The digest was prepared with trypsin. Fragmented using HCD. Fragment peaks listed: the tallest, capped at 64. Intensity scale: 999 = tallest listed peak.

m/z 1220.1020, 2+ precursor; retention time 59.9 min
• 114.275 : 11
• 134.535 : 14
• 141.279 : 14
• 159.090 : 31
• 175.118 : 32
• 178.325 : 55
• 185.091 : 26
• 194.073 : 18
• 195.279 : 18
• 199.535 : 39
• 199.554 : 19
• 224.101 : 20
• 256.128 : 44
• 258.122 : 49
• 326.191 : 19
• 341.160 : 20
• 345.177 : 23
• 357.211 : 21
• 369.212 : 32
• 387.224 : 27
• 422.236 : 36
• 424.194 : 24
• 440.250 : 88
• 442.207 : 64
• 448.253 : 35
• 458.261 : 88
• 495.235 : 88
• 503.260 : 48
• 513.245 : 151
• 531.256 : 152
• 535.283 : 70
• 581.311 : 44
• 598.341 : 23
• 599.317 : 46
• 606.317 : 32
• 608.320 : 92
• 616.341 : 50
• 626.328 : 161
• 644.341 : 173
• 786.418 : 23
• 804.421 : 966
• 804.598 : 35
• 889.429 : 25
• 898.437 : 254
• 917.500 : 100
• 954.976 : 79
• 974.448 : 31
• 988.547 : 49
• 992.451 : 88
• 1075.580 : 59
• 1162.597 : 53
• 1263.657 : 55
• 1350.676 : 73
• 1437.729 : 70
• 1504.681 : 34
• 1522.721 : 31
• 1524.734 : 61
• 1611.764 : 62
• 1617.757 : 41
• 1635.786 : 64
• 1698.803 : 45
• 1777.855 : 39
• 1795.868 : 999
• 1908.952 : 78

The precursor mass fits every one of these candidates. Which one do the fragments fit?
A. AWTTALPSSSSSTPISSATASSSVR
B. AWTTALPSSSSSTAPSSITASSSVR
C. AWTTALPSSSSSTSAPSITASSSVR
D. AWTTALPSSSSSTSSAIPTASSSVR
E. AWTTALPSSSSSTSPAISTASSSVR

Candidate D.

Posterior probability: 99%
Peak labels:
imm(W) 159.090
y1 175.118
internal-PS 185.091
b2 258.122
b3-H2O 341.160
internal-ALPS 369.212
internal-TTAL 387.224
b4-H2O 442.207
y4 448.253
a5 503.260
b5-H2O 513.245
b5 531.256
y5 535.283
y6 606.317
a6 616.341
b6-H2O 626.328
b6 644.341
y8-H2O 786.418
y8 804.421
y19-H2O++ 889.429
y19++ 898.437
y9 917.500
y20++ 954.976
y10 988.547
y11 1075.580
y12 1162.597
y13 1263.657
y14 1350.676
y15 1437.729
b16-H2O 1504.681
b16 1522.721
y16 1524.734
y17 1611.764
b17-H2O 1617.757
b17 1635.786
y18 1698.803
y19-H2O 1777.855
y19 1795.868
y20 1908.952